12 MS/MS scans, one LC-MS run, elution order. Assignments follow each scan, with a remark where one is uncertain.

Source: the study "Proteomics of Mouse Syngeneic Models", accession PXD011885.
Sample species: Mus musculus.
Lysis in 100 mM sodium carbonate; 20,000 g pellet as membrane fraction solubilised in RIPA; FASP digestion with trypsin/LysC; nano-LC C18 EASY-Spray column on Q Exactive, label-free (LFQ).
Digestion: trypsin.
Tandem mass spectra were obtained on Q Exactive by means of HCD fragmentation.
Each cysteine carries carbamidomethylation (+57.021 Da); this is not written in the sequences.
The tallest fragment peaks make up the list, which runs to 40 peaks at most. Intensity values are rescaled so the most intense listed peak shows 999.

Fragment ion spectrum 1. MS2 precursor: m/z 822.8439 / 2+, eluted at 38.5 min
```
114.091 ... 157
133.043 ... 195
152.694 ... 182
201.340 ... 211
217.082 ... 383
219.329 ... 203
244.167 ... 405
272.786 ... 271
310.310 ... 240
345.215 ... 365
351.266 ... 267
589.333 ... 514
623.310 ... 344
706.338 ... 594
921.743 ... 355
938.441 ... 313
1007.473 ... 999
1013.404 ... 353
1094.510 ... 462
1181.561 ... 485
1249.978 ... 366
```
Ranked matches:
#1 TDSCSSGQAQYDTPK | very strong, 99%
Peak annotations:
```
114.091 ... 157 (unassigned)
133.043 ... 195 (immonium C(cam))
152.694 ... 182 (unassigned)
201.340 ... 211 (unassigned)
217.082 ... 383 (b2)
219.329 ... 203 (unassigned)
244.167 ... 405 (y2)
272.786 ... 271 (unassigned)
310.310 ... 240 (unassigned)
345.215 ... 365 (y3)
351.266 ... 267 (unassigned)
589.333 ... 514 (unassigned)
623.310 ... 344 (y5)
706.338 ... 594 (unassigned)
921.743 ... 355 (unassigned)
938.441 ... 313 (unassigned)
1007.473 ... 999 (y9)
1013.404 ... 353 (unassigned)
1094.510 ... 462 (y10)
1181.561 ... 485 (y11)
1249.978 ... 366 (unassigned)
```

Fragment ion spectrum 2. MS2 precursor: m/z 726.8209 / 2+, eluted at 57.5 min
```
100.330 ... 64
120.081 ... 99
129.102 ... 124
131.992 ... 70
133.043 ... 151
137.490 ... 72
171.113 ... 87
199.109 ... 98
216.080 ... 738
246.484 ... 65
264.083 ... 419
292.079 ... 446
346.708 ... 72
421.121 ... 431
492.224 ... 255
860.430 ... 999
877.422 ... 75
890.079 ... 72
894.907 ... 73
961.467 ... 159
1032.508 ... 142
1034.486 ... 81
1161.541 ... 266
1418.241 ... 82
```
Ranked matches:
#1 CMEATPSLACANK | strong, 90%
Peak annotations:
```
100.330 ... 64 (unassigned)
120.081 ... 99 (unassigned)
129.102 ... 124 (y1-18)
131.992 ... 70 (unassigned)
133.043 ... 151 (a1)
137.490 ... 72 (unassigned)
171.113 ... 87 (internal-TP-28)
199.109 ... 98 (internal-TP)
216.080 ... 738 (unassigned)
246.484 ... 65 (unassigned)
264.083 ... 419 (a2)
292.079 ... 446 (b2)
346.708 ... 72 (unassigned)
421.121 ... 431 (b3)
492.224 ... 255 (y4)
860.430 ... 999 (y8)
877.422 ... 75 (unassigned)
890.079 ... 72 (unassigned)
894.907 ... 73 (unassigned)
961.467 ... 159 (unassigned)
1032.508 ... 142 (y10)
1034.486 ... 81 (unassigned)
1161.541 ... 266 (unassigned)
1418.241 ... 82 (unassigned)
```

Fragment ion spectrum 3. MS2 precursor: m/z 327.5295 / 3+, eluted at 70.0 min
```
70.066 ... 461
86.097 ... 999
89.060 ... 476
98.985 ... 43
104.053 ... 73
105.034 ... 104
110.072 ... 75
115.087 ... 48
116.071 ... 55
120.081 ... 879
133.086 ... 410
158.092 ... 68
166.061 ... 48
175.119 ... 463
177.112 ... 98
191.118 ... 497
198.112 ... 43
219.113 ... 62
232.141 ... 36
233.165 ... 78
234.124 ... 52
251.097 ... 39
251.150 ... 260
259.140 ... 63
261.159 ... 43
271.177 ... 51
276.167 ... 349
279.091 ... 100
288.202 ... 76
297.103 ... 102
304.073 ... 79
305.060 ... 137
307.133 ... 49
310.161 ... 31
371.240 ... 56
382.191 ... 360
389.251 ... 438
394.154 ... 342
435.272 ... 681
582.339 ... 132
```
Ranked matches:
#1 LHMPLLTR | very strong, 99%
Peak annotations:
```
70.066 ... 461 (immonium P)
86.097 ... 999 (immonium L/I)
89.060 ... 476 (unassigned)
98.985 ... 43 (unassigned)
104.053 ... 73 (immonium M)
105.034 ... 104 (unassigned)
110.072 ... 75 (immonium H)
115.087 ... 48 (unassigned)
116.071 ... 55 (unassigned)
120.081 ... 879 (unassigned)
133.086 ... 410 (unassigned)
158.092 ... 68 (y1-17)
166.061 ... 48 (unassigned)
175.119 ... 463 (y1)
177.112 ... 98 (unassigned)
191.118 ... 497 (unassigned)
198.112 ... 43 (unassigned)
219.113 ... 62 (unassigned)
232.141 ... 36 (unassigned)
233.165 ... 78 (unassigned)
234.124 ... 52 (unassigned)
251.097 ... 39 (unassigned)
251.150 ... 260 (b2)
259.140 ... 63 (y2-17)
261.159 ... 43 (unassigned)
271.177 ... 51 (unassigned)
276.167 ... 349 (y2)
279.091 ... 100 (unassigned)
288.202 ... 76 (unassigned)
297.103 ... 102 (unassigned)
304.073 ... 79 (unassigned)
305.060 ... 137 (unassigned)
307.133 ... 49 (unassigned)
310.161 ... 31 (unassigned)
371.240 ... 56 (y3-18)
382.191 ... 360 (b3)
389.251 ... 438 (y3)
394.154 ... 342 (unassigned)
435.272 ... 681 (unassigned)
582.339 ... 132 (unassigned)
```

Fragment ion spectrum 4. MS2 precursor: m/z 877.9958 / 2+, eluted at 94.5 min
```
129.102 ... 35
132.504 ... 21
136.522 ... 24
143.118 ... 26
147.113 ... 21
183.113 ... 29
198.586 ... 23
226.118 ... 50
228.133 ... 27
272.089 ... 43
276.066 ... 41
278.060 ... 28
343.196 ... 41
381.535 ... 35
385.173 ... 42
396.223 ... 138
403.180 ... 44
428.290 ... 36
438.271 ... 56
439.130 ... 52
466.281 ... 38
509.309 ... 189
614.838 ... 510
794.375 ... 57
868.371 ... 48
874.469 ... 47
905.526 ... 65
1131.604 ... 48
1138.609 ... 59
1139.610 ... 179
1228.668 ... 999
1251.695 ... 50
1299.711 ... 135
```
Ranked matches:
#1 AGLTLAPPEGTLPAPPPR | strong, 90%
Peak annotations:
```
129.102 ... 35 (unassigned)
132.504 ... 21 (unassigned)
136.522 ... 24 (unassigned)
143.118 ... 26 (unassigned)
147.113 ... 21 (unassigned)
183.113 ... 29 (unassigned)
198.586 ... 23 (unassigned)
226.118 ... 50 (unassigned)
228.133 ... 27 (unassigned)
272.089 ... 43 (unassigned)
276.066 ... 41 (unassigned)
278.060 ... 28 (unassigned)
343.196 ... 41 (b4)
381.535 ... 35 (unassigned)
385.173 ... 42 (internal-PEGT)
396.223 ... 138 (unassigned)
403.180 ... 44 (unassigned)
428.290 ... 36 (unassigned)
438.271 ... 56 (b5-18)
439.130 ... 52 (unassigned)
466.281 ... 38 (y4)
509.309 ... 189 (b6-18)
614.838 ... 510 (y12^2)
794.375 ... 57 (unassigned)
868.371 ... 48 (unassigned)
874.469 ... 47 (unassigned)
905.526 ... 65 (y9)
1131.604 ... 48 (y11)
1138.609 ... 59 (unassigned)
1139.610 ... 179 (unassigned)
1228.668 ... 999 (y12)
1251.695 ... 50 (unassigned)
1299.711 ... 135 (y13)
```

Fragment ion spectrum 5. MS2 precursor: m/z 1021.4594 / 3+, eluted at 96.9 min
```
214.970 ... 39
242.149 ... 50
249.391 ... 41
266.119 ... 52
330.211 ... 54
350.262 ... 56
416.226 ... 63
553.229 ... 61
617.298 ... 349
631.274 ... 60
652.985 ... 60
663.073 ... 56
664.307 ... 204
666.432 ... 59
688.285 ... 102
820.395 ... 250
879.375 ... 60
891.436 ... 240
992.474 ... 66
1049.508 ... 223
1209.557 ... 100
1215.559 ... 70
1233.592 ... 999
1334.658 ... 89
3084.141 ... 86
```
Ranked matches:
#1 ESPSSTEADGELYTFNTPSGTAGVETQMR | strong, 90%
Peak annotations:
```
214.970 ... 39 (unassigned)
242.149 ... 50 (unassigned)
249.391 ... 41 (unassigned)
266.119 ... 52 (unassigned)
330.211 ... 54 (unassigned)
350.262 ... 56 (unassigned)
416.226 ... 63 (unassigned)
553.229 ... 61 (unassigned)
617.298 ... 349 (y12^2)
631.274 ... 60 (unassigned)
652.985 ... 60 (unassigned)
663.073 ... 56 (unassigned)
664.307 ... 204 (y5)
666.432 ... 59 (unassigned)
688.285 ... 102 (unassigned)
820.395 ... 250 (y7)
879.375 ... 60 (unassigned)
891.436 ... 240 (y8)
992.474 ... 66 (y9)
1049.508 ... 223 (y10)
1209.557 ... 100 (unassigned)
1215.559 ... 70 (unassigned)
1233.592 ... 999 (y12)
1334.658 ... 89 (unassigned)
3084.141 ... 86 (unassigned)
```

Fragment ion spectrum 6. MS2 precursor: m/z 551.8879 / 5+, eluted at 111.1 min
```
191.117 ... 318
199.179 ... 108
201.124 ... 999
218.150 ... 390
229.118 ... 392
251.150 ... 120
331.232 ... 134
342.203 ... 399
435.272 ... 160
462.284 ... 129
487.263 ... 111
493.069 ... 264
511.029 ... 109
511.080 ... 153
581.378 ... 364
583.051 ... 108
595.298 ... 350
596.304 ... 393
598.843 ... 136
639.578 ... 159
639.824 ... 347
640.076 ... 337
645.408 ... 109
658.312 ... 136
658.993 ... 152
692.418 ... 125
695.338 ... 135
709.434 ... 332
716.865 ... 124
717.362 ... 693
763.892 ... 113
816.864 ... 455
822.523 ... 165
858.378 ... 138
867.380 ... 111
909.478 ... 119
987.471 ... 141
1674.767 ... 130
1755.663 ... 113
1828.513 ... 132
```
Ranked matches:
#1 SILDLLQHGDHADGSSADTLQHLIAK | strong, 90%
Peak annotations:
```
191.117 ... 318 (unassigned)
199.179 ... 108 (unassigned)
201.124 ... 999 (b2)
218.150 ... 390 (y2)
229.118 ... 392 (unassigned)
251.150 ... 120 (unassigned)
331.232 ... 134 (y3)
342.203 ... 399 (internal-ILD)
435.272 ... 160 (internal-HLIA)
462.284 ... 129 (y8^2)
487.263 ... 111 (unassigned)
493.069 ... 264 (unassigned)
511.029 ... 109 (unassigned)
511.080 ... 153 (unassigned)
581.378 ... 364 (y5)
583.051 ... 108 (unassigned)
595.298 ... 350 (unassigned)
596.304 ... 393 (unassigned)
598.843 ... 136 (y11^2)
639.578 ... 159 (unassigned)
639.824 ... 347 (unassigned)
640.076 ... 337 (unassigned)
645.408 ... 109 (unassigned)
658.312 ... 136 (y19^3)
658.993 ... 152 (unassigned)
692.418 ... 125 (y6-17)
695.338 ... 135 (unassigned)
709.434 ... 332 (y6)
716.865 ... 124 (unassigned)
717.362 ... 693 (unassigned)
763.892 ... 113 (y15^2)
816.864 ... 455 (unassigned)
822.523 ... 165 (y7)
858.378 ... 138 (unassigned)
867.380 ... 111 (unassigned)
909.478 ... 119 (unassigned)
987.471 ... 141 (unassigned)
1674.767 ... 130 (unassigned)
1755.663 ... 113 (unassigned)
1828.513 ... 132 (unassigned)
```

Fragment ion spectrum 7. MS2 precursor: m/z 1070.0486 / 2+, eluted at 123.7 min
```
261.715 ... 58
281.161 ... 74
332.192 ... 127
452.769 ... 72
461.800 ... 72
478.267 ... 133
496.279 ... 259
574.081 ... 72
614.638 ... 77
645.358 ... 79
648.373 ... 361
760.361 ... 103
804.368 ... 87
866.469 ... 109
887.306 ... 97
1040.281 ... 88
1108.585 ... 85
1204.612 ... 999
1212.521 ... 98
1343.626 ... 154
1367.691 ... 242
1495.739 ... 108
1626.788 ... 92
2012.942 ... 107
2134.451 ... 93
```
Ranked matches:
#1 QLGLTMQYPEGYLEALANK | strong, 90%
Peak annotations:
```
261.715 ... 58 (unassigned)
281.161 ... 74 (b3-18)
332.192 ... 127 (y3)
452.769 ... 72 (unassigned)
461.800 ... 72 (unassigned)
478.267 ... 133 (unassigned)
496.279 ... 259 (b5-17)
574.081 ... 72 (unassigned)
614.638 ... 77 (unassigned)
645.358 ... 79 (y6)
648.373 ... 361 (unassigned)
760.361 ... 103 (unassigned)
804.368 ... 87 (unassigned)
866.469 ... 109 (unassigned)
887.306 ... 97 (unassigned)
1040.281 ... 88 (unassigned)
1108.585 ... 85 (unassigned)
1204.612 ... 999 (y11)
1212.521 ... 98 (unassigned)
1343.626 ... 154 (unassigned)
1367.691 ... 242 (y12)
1495.739 ... 108 (y13)
1626.788 ... 92 (y14)
2012.942 ... 107 (unassigned)
2134.451 ... 93 (unassigned)
```

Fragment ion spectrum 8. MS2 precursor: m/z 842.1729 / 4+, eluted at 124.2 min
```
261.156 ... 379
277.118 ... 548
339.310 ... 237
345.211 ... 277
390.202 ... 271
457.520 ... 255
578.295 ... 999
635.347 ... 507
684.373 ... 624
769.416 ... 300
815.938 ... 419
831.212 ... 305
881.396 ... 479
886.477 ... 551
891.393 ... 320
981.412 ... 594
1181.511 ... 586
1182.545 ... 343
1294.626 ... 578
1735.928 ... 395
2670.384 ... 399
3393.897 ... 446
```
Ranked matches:
#1 THLGHLLNPGDLVLGFDLANCNLNDEYVNK | weak, 60%
#2 anything else | weak, 40%
Peak annotations:
```
261.156 ... 379 (y2)
277.118 ... 548 (unassigned)
339.310 ... 237 (unassigned)
345.211 ... 277 (unassigned)
390.202 ... 271 (unassigned)
457.520 ... 255 (unassigned)
578.295 ... 999 (b11^2)
635.347 ... 507 (unassigned)
684.373 ... 624 (b13^2)
769.416 ... 300 (b15^2)
815.938 ... 419 (unassigned)
831.212 ... 305 (unassigned)
881.396 ... 479 (y7)
886.477 ... 551 (b8)
891.393 ... 320 (unassigned)
981.412 ... 594 (unassigned)
1181.511 ... 586 (unassigned)
1182.545 ... 343 (unassigned)
1294.626 ... 578 (unassigned)
1735.928 ... 395 (unassigned)
2670.384 ... 399 (unassigned)
3393.897 ... 446 (unassigned)
```

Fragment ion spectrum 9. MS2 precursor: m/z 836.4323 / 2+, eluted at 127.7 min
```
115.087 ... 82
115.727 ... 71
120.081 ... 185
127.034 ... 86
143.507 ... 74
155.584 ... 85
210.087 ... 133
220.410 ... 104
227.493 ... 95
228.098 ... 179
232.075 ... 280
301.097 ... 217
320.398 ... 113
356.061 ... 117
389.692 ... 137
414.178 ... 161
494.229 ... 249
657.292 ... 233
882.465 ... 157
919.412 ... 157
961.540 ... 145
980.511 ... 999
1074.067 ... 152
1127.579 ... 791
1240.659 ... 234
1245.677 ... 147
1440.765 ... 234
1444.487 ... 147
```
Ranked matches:
#1 ACSILFPLIYSEMK | strong, 90%
Peak annotations:
```
115.087 ... 82 (unassigned)
115.727 ... 71 (unassigned)
120.081 ... 185 (immonium F)
127.034 ... 86 (unassigned)
143.507 ... 74 (unassigned)
155.584 ... 85 (unassigned)
210.087 ... 133 (unassigned)
220.410 ... 104 (unassigned)
227.493 ... 95 (unassigned)
228.098 ... 179 (unassigned)
232.075 ... 280 (b2)
301.097 ... 217 (b3-18)
320.398 ... 113 (unassigned)
356.061 ... 117 (unassigned)
389.692 ... 137 (unassigned)
414.178 ... 161 (b4-18)
494.229 ... 249 (y4)
657.292 ... 233 (y5)
882.465 ... 157 (unassigned)
919.412 ... 157 (unassigned)
961.540 ... 145 (unassigned)
980.511 ... 999 (y8)
1074.067 ... 152 (unassigned)
1127.579 ... 791 (y9)
1240.659 ... 234 (y10)
1245.677 ... 147 (unassigned)
1440.765 ... 234 (y12)
1444.487 ... 147 (unassigned)
```

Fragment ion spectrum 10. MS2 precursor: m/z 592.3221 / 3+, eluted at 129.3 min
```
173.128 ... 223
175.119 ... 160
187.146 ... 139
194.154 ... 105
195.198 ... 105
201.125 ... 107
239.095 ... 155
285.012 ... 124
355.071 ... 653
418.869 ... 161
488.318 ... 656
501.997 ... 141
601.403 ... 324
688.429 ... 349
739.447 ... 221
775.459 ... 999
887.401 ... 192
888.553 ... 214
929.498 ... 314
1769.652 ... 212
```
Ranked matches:
#1 LDEESLAELSSLSILR | strong, 90%
Peak annotations:
```
173.128 ... 223 (unassigned)
175.119 ... 160 (y1)
187.146 ... 139 (unassigned)
194.154 ... 105 (unassigned)
195.198 ... 105 (unassigned)
201.125 ... 107 (a2)
239.095 ... 155 (unassigned)
285.012 ... 124 (unassigned)
355.071 ... 653 (unassigned)
418.869 ... 161 (unassigned)
488.318 ... 656 (y4)
501.997 ... 141 (unassigned)
601.403 ... 324 (y5)
688.429 ... 349 (y6)
739.447 ... 221 (unassigned)
775.459 ... 999 (y7)
887.401 ... 192 (b8)
888.553 ... 214 (y8)
929.498 ... 314 (unassigned)
1769.652 ... 212 (unassigned)
```

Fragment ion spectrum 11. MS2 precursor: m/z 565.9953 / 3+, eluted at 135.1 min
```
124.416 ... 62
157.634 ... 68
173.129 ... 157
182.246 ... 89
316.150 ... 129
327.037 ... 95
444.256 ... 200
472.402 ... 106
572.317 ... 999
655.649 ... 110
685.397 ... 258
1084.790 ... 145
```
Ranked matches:
#1 SLDLGLGELLLGAPATR | strong, 90%
Peak annotations:
```
124.416 ... 62 (unassigned)
157.634 ... 68 (unassigned)
173.129 ... 157 (a2)
182.246 ... 89 (unassigned)
316.150 ... 129 (b3)
327.037 ... 95 (unassigned)
444.256 ... 200 (y4)
472.402 ... 106 (unassigned)
572.317 ... 999 (y6)
655.649 ... 110 (unassigned)
685.397 ... 258 (y7)
1084.790 ... 145 (unassigned)
```

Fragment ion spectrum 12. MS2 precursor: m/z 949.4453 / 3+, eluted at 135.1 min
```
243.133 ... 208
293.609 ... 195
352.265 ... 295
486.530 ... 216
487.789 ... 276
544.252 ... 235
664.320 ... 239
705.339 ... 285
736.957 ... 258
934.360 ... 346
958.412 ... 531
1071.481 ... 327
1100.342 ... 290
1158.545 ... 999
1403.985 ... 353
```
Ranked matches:
#1 LELADYLCEDPQQLSLEDTFSTMK | weak, 60%
#2 anything else | weak, 40%
Peak annotations:
```
243.133 ... 208 (b2)
293.609 ... 195 (unassigned)
352.265 ... 295 (unassigned)
486.530 ... 216 (unassigned)
487.789 ... 276 (unassigned)
544.252 ... 235 (unassigned)
664.320 ... 239 (unassigned)
705.339 ... 285 (b6)
736.957 ... 258 (unassigned)
934.360 ... 346 (unassigned)
958.412 ... 531 (y8)
1071.481 ... 327 (y9)
1100.342 ... 290 (unassigned)
1158.545 ... 999 (y10)
1403.985 ... 353 (unassigned)
```